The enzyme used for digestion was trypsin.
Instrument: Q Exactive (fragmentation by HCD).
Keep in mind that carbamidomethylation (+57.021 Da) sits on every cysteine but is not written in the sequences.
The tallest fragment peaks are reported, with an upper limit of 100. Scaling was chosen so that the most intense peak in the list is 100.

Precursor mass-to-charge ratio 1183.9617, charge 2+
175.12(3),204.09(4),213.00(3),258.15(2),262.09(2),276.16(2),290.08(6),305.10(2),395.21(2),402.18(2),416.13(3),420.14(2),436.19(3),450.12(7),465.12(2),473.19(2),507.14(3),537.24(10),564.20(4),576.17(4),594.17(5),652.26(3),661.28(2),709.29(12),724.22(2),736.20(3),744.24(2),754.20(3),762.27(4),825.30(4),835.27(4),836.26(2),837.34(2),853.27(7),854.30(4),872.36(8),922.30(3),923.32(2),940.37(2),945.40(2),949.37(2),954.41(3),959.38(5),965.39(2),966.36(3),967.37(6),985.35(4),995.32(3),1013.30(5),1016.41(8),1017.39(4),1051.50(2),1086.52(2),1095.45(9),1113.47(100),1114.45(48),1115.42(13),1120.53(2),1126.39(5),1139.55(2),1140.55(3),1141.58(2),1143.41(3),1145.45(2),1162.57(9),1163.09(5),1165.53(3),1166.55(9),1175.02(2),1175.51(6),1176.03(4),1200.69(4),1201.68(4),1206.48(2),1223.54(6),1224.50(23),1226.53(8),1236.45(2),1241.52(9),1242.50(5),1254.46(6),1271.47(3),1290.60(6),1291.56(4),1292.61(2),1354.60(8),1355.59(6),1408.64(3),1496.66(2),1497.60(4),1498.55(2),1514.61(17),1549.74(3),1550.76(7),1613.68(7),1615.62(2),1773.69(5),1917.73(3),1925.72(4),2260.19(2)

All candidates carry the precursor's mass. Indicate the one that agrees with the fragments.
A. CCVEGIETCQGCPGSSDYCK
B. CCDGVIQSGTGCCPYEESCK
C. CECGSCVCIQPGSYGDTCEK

C = CECGSCVCIQPGSYGDTCEK.

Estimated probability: 0.99
Peak labels: 258.15 is y2-H2O+; 262.09 is a2+; 290.08 is b2+; 305.10 is int. CGS; 402.18 is int. CIQ; 436.19 is y3+; 450.12 is b3+; 465.12 is int. CGSC; 507.14 is b4+; 537.24 is y4+; 576.17 is b5-H2O+; 594.17 is b5+; 652.26 is y5+; 709.29 is y6+; 736.20 is b6-H2O+; 754.20 is b6+; 835.27 is b7-H2O+; 853.27 is b7+; 872.36 is y7+; 959.38 is y8+; 1013.30 is b8+; 1016.41 is y9+; 1095.45 is y10-H2O+; 1113.47 is y10+; 1126.39 is b9+; 1224.50 is y11-NH3+; 1236.45 is b10-H2O+; 1241.52 is y11+; 1254.46 is b10+; 1354.60 is y12+; 1496.66 is y13-H2O+; 1497.60 is y13-NH3+; 1514.61 is y13+; 1613.68 is y14+